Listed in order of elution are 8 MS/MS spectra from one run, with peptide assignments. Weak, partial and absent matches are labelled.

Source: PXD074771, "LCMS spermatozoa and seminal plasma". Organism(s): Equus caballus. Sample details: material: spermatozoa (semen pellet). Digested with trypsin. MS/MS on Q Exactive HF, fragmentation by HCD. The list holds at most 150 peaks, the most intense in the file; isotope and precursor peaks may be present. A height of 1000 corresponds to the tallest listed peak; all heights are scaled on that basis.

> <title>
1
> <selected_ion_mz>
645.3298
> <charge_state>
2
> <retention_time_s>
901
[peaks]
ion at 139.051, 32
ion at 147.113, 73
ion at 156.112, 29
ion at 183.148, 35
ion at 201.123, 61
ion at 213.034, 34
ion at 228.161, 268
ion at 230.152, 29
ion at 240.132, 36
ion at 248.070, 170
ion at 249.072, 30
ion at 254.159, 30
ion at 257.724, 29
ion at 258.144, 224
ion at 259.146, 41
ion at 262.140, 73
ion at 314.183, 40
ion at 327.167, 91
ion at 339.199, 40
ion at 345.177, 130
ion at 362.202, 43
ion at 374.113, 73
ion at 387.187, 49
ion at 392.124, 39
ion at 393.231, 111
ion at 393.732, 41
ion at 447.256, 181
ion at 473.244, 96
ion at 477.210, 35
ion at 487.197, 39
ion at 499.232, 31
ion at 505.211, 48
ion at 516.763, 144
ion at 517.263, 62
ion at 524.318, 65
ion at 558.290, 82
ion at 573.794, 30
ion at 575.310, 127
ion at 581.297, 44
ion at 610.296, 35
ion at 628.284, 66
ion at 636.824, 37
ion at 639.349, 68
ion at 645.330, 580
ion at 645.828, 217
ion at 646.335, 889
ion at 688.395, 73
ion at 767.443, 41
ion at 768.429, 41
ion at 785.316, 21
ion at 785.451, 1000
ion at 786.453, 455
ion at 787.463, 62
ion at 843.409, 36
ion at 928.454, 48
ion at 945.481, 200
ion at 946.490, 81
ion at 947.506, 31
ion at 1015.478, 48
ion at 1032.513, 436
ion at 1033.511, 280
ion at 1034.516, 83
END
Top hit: SGISC(+57.02)PIQK(+57.02)DK (leaning)
Matched peaks: y1 = 147.113; y2 = 262.140; y3 = 447.256; y4 = 575.310; y5 = 688.395; y6 = 785.451; y6++ = 393.231; y7 = 945.481; y7++ = 473.244; y8 = 1032.513; y8++ = 516.763; b3 = 258.144; b4 = 345.177; b5 = 505.211; b8 = 843.409; y4-NH3 = 558.290; y6-H2O = 767.443; y6-NH3 = 768.429; y7-NH3 = 928.454; y8-NH3 = 1015.478; b3-H2O = 240.132; b4-H2O = 327.167; b5-H2O = 487.197; a3 = 230.152; a5 = 477.210; precursor-NH3++ = 636.824; precursor++ = 645.330; int IS = 201.123; int SC(+57.02) = 248.070; int QK(+57.02) = 314.183; int PIQ = 339.199; int C(+57.02)PIQ = 499.232; int PIQK(+57.02) = 524.318; int PIQK(+57.02)D = 639.349; int SC(+57.02) isotope = 249.072; b3 isotope = 259.146; y6++ isotope = 393.732; y8++ isotope = 517.263; precursor++ isotope = 645.828; y6 isotope = 786.453; y6 2nd isotope = 787.463; y7 isotope = 946.490; y8 isotope = 1033.511; y8 2nd isotope = 1034.516

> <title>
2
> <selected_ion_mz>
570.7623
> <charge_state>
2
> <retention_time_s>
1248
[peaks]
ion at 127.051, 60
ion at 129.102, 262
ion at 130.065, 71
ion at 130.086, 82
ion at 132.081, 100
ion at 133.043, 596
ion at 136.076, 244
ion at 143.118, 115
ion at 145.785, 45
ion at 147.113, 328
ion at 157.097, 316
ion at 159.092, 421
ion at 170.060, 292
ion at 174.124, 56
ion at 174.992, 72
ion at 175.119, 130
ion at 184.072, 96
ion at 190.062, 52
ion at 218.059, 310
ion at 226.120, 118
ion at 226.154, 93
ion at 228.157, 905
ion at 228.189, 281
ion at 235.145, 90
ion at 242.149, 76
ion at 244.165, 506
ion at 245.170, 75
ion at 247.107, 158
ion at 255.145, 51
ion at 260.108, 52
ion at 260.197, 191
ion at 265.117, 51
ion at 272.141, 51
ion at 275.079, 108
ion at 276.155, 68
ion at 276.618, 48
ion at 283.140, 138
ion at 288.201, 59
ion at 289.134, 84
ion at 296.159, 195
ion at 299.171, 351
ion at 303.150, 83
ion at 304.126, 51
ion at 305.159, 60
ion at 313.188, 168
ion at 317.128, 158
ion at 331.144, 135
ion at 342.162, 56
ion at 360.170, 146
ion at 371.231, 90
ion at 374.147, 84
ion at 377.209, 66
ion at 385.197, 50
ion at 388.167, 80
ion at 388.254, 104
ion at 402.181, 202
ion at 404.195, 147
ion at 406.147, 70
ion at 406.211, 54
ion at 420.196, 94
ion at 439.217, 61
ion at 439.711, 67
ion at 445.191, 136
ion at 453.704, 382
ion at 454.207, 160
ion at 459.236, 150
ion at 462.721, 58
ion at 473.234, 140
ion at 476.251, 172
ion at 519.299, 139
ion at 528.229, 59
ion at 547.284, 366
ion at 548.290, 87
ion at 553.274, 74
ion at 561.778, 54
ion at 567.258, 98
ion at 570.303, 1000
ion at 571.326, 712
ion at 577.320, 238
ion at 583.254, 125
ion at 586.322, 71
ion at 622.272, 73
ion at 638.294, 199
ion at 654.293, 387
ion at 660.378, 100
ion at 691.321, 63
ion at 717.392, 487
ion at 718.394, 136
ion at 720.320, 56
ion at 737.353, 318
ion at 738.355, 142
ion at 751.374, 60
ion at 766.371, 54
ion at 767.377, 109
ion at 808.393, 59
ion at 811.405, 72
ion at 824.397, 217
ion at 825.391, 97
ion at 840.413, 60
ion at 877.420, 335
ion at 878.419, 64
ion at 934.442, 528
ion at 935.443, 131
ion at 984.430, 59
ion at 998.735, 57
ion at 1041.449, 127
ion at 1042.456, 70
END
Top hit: unknown

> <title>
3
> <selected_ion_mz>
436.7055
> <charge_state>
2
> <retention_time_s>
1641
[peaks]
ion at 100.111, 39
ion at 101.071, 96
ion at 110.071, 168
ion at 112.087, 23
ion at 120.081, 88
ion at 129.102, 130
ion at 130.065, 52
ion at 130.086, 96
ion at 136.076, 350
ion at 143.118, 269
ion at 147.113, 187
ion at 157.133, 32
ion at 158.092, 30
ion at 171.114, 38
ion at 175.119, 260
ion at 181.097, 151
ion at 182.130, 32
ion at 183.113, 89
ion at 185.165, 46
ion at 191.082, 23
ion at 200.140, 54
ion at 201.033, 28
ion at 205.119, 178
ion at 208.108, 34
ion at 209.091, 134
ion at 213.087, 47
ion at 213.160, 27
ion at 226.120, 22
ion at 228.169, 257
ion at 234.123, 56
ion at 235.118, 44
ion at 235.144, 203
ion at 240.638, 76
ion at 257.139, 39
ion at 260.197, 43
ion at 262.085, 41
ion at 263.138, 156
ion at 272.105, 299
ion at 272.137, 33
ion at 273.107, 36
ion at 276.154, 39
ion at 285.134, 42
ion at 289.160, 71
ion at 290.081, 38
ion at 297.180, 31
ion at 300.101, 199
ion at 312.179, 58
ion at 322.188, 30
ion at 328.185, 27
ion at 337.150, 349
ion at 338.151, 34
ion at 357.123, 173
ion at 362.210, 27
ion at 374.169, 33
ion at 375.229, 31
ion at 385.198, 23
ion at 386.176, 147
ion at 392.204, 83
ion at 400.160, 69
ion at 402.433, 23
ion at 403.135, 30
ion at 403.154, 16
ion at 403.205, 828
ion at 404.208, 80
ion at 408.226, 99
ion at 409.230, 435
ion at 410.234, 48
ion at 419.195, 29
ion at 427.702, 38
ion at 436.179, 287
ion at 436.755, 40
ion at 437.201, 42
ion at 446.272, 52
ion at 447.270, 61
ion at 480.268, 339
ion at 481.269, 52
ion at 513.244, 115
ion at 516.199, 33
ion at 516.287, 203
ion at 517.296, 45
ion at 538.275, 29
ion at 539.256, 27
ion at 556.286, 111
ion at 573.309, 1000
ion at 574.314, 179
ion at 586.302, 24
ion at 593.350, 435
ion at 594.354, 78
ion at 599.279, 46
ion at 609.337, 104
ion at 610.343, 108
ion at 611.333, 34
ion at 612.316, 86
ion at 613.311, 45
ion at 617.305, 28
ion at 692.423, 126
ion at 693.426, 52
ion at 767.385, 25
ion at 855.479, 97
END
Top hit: C(+39.99)GVGINNR (leaning)
Matched peaks: y1 = 175.119; y2 = 289.160; y3 = 403.205; y4 = 516.287; y5 = 573.309; b2 = 201.033; b3 = 300.101; b4 = 357.123; y1-NH3 = 158.092; y2-NH3 = 272.137; y3-NH3 = 386.176; y5-NH3 = 556.286; a3 = 272.105; precursor-H2O++ = 427.702; imm. R-NH3 = 112.087; a3 isotope = 273.107; y3 isotope = 404.208; y5 isotope = 574.314

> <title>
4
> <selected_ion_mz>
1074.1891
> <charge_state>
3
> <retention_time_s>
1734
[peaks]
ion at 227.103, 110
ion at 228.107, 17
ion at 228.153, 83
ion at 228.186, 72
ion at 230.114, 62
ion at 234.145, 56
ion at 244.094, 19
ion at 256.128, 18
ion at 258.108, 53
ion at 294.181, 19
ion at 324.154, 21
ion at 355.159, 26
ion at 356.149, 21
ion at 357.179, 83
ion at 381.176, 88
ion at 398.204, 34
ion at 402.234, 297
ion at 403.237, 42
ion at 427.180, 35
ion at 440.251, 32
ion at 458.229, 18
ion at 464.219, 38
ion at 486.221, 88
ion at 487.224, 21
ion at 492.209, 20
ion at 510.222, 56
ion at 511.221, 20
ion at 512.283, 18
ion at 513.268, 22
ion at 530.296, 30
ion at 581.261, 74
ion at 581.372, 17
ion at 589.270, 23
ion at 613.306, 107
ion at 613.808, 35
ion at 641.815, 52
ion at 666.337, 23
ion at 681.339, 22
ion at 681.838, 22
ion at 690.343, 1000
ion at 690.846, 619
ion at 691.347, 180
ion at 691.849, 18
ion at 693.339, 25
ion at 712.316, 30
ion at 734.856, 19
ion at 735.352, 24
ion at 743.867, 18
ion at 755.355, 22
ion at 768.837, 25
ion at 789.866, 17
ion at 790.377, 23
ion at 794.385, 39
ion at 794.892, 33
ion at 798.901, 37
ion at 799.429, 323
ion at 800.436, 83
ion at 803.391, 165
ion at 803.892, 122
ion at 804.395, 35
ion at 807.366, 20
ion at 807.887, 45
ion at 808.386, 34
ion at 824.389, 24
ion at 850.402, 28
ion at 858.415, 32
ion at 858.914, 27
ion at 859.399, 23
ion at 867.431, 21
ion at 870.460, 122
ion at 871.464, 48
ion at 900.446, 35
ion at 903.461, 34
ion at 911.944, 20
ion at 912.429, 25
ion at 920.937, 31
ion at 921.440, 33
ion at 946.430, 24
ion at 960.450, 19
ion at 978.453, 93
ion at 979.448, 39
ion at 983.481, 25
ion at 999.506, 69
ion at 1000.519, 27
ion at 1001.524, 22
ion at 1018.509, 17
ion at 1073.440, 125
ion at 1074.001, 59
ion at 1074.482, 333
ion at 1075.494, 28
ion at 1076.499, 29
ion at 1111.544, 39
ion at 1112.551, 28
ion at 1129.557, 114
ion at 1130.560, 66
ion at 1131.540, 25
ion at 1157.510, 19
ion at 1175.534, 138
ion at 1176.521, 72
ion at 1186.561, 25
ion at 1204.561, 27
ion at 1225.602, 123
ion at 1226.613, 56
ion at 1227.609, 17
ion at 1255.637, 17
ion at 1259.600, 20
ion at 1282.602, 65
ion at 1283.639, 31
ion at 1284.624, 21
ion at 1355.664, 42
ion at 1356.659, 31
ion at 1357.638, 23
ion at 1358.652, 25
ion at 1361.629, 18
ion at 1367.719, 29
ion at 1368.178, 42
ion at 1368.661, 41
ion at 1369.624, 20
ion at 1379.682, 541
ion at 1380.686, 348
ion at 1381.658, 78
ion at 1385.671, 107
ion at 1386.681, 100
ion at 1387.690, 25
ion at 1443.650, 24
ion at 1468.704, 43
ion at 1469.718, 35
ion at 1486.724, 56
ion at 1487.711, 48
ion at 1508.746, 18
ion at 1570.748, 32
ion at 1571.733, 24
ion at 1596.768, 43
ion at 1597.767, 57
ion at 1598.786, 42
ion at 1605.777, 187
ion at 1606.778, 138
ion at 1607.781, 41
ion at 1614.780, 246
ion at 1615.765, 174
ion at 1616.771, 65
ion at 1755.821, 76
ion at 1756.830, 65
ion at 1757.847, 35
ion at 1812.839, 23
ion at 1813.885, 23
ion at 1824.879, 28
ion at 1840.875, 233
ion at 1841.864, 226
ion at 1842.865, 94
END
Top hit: LDQEPEPHQTPITQPEPGPEEAPTAQPASK isolated at M+1 (confident)
Matched peaks: y2 = 234.145; y4 = 402.234; y5 = 530.296; y8 = 799.429; y9 = 870.460; y10 = 999.506; y12 = 1225.602; y12++ = 613.306; y13++ = 641.815; y14 = 1379.682; y14++ = 690.343; y15 = 1508.746; y16 = 1605.777; y16++ = 803.391; y17++ = 867.431; b3 = 357.179; b4 = 486.221; b6 = 712.316; b8 = 946.430; b10 = 1175.534; b12 = 1385.671; b12++ = 693.339; b13 = 1486.724; b13++ = 743.867; b14 = 1614.780; b14++ = 807.887; b16 = 1840.875; b16++ = 920.937; b23++ = 1259.600; y5-H2O = 512.283; y5-NH3 = 513.268; y11-NH3 = 1111.544; y14-H2O++ = 681.339; y14-NH3++ = 681.838; y16-H2O++ = 794.385; y17-H2O++ = 858.415; y26-H2O++ = 1358.652; b10-H2O = 1157.510; b12-NH3 = 1368.661; b13-H2O = 1468.704; b13-H2O++ = 734.856; b13-NH3++ = 735.352; b14-H2O = 1596.768; b14-NH3 = 1597.767; b14-H2O++ = 798.901; b16-H2O++ = 911.944; b16-NH3++ = 912.429; b17-H2O++ = 960.450; a4 = 458.229; int EP = 227.103; int QT = 230.114; int DQ = 244.094; int PAS = 256.128; int QE = 258.108; int PEP = 324.154; int QEP = 355.159; int PEPG = 381.176; int PTAQ = 398.204; int PEEA = 427.180; int QTPI = 440.251; int PGPEE = 510.222; int PGPEEA = 581.261; int PEPHQ = 589.270; int EP isotope = 228.107; y4 isotope = 403.237; b4 isotope = 487.224; int PGPEE isotope = 511.221; y12++ isotope = 613.808; y14++ isotope = 690.846; y14++ 2nd isotope = 691.347; y14++ 3rd isotope = 691.849; y16-H2O++ isotope = 794.892; y8 isotope = 800.436; y16++ isotope = 803.892; y16++ 2nd isotope = 804.395; b14++ isotope = 808.386; y17-H2O++ isotope = 858.914; y9 isotope = 871.464; b16++ isotope = 921.440; y11-NH3 isotope = 1112.551; y12 isotope = 1226.613; y12 2nd isotope = 1227.609; y14 isotope = 1380.686; b12 isotope = 1386.681; b12 2nd isotope = 1387.690; b13-H2O isotope = 1469.718; y16 isotope = 1606.778; y16 2nd isotope = 1607.781; b16 isotope = 1841.864; b16 2nd isotope = 1842.865

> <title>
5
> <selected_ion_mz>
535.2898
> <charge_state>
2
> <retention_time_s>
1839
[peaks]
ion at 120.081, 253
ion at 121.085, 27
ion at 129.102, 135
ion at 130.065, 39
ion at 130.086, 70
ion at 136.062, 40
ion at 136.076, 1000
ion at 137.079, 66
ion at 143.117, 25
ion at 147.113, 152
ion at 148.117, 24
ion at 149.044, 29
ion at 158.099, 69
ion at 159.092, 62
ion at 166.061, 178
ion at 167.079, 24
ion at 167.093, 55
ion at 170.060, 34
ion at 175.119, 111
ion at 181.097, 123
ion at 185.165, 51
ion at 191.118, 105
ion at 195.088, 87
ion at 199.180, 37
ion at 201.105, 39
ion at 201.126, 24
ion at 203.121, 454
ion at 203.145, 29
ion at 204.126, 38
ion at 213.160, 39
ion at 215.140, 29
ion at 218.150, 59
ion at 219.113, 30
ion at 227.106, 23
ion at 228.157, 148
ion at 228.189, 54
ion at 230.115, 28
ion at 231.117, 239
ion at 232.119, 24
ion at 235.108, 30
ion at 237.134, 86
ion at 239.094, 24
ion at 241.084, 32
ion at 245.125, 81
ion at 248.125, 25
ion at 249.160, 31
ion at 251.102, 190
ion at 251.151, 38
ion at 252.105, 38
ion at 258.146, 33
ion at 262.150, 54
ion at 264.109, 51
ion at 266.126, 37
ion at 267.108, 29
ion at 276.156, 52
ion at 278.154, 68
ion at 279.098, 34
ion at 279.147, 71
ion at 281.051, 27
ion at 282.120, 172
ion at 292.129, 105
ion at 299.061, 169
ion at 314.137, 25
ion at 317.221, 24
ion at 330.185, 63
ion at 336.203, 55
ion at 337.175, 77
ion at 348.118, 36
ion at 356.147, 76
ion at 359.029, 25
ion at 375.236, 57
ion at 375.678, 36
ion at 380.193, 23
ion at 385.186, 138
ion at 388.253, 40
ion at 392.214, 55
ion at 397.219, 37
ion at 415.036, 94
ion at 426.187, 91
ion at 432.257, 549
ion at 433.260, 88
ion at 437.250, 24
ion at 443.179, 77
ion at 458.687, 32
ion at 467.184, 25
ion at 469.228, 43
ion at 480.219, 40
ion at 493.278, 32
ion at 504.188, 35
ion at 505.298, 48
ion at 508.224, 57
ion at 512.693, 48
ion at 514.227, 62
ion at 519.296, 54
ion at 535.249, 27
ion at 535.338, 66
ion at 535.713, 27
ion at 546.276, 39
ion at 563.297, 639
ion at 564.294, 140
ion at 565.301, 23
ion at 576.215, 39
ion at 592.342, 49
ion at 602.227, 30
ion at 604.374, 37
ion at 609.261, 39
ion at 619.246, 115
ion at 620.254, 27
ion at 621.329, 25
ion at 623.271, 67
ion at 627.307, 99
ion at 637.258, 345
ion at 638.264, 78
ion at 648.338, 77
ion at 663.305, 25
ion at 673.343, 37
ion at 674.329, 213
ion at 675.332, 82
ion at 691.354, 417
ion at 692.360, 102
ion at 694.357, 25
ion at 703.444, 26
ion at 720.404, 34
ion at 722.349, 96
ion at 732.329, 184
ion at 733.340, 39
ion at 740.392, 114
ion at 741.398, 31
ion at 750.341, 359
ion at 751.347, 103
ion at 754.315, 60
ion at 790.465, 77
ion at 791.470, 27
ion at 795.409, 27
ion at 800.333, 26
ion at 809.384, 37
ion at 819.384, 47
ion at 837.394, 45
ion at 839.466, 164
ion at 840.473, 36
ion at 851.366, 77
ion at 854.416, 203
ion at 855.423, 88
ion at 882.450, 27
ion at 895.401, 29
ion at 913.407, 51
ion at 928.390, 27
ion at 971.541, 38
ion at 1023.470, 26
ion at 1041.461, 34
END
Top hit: MVVLLEHQT (leaning)
Matched peaks: y2 = 248.125; y3 = 385.186; y4 = 514.227; y5 = 627.307; y6 = 740.392; y7 = 839.466; b2 = 231.117; b3 = 330.185; y2-H2O = 230.115; a2 = 203.121; a2 isotope = 204.126; b2 isotope = 232.119; y6 isotope = 741.398; y7 isotope = 840.473

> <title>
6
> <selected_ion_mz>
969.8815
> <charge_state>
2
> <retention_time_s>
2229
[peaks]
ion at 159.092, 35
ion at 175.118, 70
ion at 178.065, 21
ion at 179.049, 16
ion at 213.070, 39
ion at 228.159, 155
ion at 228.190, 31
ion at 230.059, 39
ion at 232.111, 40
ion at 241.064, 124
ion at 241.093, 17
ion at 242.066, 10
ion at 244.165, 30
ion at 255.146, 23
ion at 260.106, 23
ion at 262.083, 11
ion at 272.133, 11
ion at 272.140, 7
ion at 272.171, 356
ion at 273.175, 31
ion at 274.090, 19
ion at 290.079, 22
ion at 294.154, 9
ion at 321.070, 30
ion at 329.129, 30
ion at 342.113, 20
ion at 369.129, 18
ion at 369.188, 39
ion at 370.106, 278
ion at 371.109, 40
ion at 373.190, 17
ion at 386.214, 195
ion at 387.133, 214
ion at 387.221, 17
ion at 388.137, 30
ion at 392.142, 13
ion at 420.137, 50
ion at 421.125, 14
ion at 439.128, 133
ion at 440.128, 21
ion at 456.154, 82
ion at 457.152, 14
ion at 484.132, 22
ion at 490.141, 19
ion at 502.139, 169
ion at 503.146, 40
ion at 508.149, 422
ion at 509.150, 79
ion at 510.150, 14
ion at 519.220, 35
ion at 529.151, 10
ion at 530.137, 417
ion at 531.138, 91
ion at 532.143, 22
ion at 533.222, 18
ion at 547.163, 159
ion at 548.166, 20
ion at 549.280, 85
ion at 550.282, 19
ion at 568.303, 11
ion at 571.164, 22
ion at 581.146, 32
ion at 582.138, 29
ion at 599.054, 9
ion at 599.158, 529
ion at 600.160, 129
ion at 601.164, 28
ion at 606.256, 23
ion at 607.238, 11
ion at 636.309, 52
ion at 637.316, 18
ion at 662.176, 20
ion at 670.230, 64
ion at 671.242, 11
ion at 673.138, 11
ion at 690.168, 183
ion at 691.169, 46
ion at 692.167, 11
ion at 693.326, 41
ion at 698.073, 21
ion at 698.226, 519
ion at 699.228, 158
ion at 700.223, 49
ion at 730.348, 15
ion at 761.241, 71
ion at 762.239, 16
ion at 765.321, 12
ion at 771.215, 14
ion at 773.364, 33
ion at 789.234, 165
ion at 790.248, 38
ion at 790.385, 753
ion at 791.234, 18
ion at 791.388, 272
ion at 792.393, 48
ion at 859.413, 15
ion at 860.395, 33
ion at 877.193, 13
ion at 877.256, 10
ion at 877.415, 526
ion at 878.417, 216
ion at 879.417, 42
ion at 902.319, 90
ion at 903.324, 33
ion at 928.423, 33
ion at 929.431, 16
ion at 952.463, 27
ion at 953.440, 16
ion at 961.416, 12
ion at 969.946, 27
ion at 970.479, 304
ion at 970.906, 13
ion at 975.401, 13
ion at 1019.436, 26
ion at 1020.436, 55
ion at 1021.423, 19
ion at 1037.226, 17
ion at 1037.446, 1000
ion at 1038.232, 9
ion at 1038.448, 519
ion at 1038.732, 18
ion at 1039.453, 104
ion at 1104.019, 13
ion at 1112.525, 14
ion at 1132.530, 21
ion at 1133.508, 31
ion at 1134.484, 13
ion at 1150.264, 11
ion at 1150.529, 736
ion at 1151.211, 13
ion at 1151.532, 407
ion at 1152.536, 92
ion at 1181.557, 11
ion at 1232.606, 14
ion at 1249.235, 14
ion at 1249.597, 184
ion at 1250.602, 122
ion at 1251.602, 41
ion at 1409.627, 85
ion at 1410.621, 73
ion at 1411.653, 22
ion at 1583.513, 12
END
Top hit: C(+39.99)PEC(+57.02)C(+57.02)VIC(+57.02)SPGSYNPR (leaning)
Matched peaks: y1 = 175.118; y2 = 272.171; y3 = 386.214; y4 = 549.280; y5 = 636.309; y6 = 693.326; y7 = 790.385; y8 = 877.415; y9 = 1037.446; y10 = 1150.529; y11 = 1249.597; y12 = 1409.627; b2 = 241.064; b3 = 370.106; b4 = 530.137; b5 = 690.168; b6 = 789.234; b7 = 902.319; y2-NH3 = 255.146; y3-NH3 = 369.188; y7-NH3 = 773.364; y8-NH3 = 860.395; y9-H2O = 1019.436; y10-NH3 = 1133.508; a2 = 213.070; a3 = 342.113; a4 = 502.139; a5 = 662.176; a6 = 761.241; int C(+57.02)V-CO = 232.111; int C(+57.02)V = 260.106; int EC(+57.02)-CO = 262.083; int EC(+57.02) = 290.079; int C(+57.02)C(+57.02) = 321.070; int C(+57.02)VI = 373.190; int PEC(+57.02) = 387.133; int C(+57.02)C(+57.02)V = 420.137; int PGSYN = 519.220; int C(+57.02)C(+57.02)VI = 533.222; int PEC(+57.02)C(+57.02) = 547.163; b2 isotope = 242.066; y2 isotope = 273.175; b3 isotope = 371.109; y3 isotope = 387.221; int PEC(+57.02) isotope = 388.137; a4 isotope = 503.146; b4 isotope = 531.138; b4 2nd isotope = 532.143; int PEC(+57.02)C(+57.02) isotope = 548.166; y4 isotope = 550.282; y5 isotope = 637.316; b5 isotope = 691.169; b5 2nd isotope = 692.167; a6 isotope = 762.239; y7 isotope = 791.388; y7 2nd isotope = 792.393; y8 isotope = 878.417; y8 2nd isotope = 879.417; b7 isotope = 903.324; y9 isotope = 1038.448; y9 2nd isotope = 1039.453; y10 isotope = 1151.532; y10 2nd isotope = 1152.536; y11 isotope = 1250.602; y11 2nd isotope = 1251.602; y12 isotope = 1410.621

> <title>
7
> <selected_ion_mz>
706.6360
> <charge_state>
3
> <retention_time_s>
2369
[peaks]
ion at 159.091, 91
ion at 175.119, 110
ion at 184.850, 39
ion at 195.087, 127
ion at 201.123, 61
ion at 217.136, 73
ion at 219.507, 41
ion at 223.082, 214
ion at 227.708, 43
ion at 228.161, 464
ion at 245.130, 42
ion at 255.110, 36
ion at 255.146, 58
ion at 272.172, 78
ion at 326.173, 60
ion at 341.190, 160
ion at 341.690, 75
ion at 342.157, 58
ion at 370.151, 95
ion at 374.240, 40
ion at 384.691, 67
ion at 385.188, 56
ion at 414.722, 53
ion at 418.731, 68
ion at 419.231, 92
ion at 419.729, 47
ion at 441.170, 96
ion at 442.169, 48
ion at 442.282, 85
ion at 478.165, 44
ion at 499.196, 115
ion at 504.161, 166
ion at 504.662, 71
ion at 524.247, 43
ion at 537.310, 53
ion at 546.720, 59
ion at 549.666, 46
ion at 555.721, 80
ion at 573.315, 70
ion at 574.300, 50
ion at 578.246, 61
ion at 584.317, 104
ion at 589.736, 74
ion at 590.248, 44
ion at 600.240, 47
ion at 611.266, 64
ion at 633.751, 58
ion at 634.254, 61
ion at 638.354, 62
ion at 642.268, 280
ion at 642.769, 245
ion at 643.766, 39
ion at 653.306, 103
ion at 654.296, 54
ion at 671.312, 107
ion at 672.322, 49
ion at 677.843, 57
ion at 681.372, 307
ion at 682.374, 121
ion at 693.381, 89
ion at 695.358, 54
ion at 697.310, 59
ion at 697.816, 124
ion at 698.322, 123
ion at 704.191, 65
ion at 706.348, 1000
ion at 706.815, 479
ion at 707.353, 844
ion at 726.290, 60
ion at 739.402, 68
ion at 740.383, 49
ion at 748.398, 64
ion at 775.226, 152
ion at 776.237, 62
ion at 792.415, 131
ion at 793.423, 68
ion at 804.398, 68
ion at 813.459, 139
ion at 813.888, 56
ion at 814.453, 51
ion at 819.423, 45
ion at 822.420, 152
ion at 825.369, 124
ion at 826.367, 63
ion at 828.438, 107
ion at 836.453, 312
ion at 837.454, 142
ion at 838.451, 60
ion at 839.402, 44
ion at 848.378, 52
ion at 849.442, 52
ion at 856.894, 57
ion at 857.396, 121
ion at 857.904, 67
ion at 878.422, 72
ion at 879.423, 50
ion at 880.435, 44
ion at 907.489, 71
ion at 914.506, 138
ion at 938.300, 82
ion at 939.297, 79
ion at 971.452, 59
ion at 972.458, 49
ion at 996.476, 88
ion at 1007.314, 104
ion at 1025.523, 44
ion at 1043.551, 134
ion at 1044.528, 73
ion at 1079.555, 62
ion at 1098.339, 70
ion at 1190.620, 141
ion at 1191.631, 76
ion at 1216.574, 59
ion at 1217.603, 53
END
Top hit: C(+57.02)DQEFAYC(+57.02)LAPTTYNLK, carrying an aluminium ion in place of three protons (+23.958 Da) at an undetermined site (tentative)
Matched peaks: y3 = 374.240; y4 = 537.310; y5 = 638.354; y6 = 739.402; y7 = 836.453; y7++ = 418.731; y8 = 907.489; b5 = 704.191; b6 = 775.226; b7 = 938.300; b8 = 1098.339; y7-NH3 = 819.423; b6 isotope = 776.237; y7 isotope = 837.454; y7 2nd isotope = 838.451; b7 isotope = 939.297

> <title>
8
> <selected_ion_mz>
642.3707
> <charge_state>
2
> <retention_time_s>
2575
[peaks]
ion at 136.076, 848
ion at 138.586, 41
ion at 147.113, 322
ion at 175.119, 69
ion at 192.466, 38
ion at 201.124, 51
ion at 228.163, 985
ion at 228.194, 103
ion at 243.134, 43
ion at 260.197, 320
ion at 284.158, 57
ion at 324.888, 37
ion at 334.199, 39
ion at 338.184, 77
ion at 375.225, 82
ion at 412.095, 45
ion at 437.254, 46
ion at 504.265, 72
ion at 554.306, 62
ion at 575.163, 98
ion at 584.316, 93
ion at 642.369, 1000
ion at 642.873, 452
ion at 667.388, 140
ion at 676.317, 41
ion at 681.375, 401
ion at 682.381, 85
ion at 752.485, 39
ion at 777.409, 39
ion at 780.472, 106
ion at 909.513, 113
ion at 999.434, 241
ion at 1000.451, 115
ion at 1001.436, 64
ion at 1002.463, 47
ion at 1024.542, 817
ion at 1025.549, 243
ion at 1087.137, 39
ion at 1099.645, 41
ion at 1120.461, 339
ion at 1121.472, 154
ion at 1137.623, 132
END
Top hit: (+27.99)-RLQQLIEDLK (leaning)
Matched peaks: y1 = 147.113; y2 = 260.197; y3 = 375.225; y4 = 504.265; y9 = 1099.645; b4 = 554.306; b5 = 667.388; b5++ = 334.199; b6 = 780.472; b7 = 909.513; b8 = 1024.542; b9 = 1137.623; precursor++ = 642.369; precursor++ isotope = 642.873; b8 isotope = 1025.549